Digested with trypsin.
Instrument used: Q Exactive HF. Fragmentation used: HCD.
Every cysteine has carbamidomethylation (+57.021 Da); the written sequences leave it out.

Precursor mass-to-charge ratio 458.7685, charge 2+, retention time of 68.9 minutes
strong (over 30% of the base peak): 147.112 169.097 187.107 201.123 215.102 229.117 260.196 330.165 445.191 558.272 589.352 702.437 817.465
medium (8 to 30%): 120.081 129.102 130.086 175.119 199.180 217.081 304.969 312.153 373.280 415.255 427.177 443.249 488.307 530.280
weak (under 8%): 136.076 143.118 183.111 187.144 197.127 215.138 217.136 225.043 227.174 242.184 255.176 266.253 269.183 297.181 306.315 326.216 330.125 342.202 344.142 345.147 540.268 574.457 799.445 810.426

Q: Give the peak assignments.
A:
mz,ion
129.10,y_1-H2O
130.09,y_1-NH3
147.11,y_1
187.11,a_2
215.10,b_2
242.18,y_2-H2O
260.20,y_2
312.15,int. DIT-H2O
330.17,int. DIT
342.20,int. DLI
373.28,y_3
443.25,int. ITDL
445.19,int. DITD
488.31,y_4
589.35,y_5
702.44,y_6
817.47,y_7

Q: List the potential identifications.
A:
1. VDITDLIK - 99%

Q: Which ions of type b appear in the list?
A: b2.

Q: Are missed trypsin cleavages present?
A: It has none.

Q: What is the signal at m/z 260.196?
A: The ion y_2 accounts for m/z 260.196: the last 2 residues (IK), charge 1+.